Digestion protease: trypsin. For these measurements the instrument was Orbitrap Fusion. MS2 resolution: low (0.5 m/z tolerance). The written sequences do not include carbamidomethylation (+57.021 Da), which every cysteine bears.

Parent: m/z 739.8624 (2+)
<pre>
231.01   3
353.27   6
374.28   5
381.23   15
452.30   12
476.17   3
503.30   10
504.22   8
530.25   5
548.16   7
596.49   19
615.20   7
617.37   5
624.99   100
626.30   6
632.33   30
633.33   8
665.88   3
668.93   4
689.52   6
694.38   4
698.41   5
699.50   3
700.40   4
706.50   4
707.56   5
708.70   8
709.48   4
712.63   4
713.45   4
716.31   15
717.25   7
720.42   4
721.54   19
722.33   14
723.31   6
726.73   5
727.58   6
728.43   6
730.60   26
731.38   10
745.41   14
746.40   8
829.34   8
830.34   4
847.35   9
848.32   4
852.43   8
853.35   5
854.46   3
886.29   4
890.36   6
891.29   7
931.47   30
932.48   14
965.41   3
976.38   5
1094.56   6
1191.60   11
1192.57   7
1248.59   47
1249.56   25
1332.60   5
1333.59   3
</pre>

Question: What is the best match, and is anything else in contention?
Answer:
1) TEGPYWIEENIK (prob. 0.99)

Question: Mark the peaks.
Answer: y10++ (624.99), y10 (1248.59), y5 (632.33), y7 (931.47), p-H2O++ (730.60), y10 isotope (1249.56), y9++ (596.49), b6-H2O (716.31), y6 (745.41), y7 isotope (932.48), y9 (1191.60), y4 (503.30), b7 (847.35), y5 isotope (633.33), y6 isotope (746.40), b7-H2O (829.34), y5-NH3 (615.20), y9 isotope (1192.57), b5 (548.16), b6-H2O isotope (717.25), y11++ (689.52), y8 (1094.56), b8 (976.38), b5-H2O (530.25), b11 (1332.60), y3 (374.28), b7 isotope (848.32), b7-H2O isotope (830.34), b11 isotope (1333.59), b2 (231.01)

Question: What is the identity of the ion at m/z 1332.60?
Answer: The peak at m/z 1332.60 is the ion b11, which here means the first 11 residues (TEGPYWIEENI), charge 1+.

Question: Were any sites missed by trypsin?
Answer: Missed cleavages: none.

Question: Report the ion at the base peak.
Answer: m/z 624.99: y10++, the last 10 residues (GPYWIEENIK), charge 2+.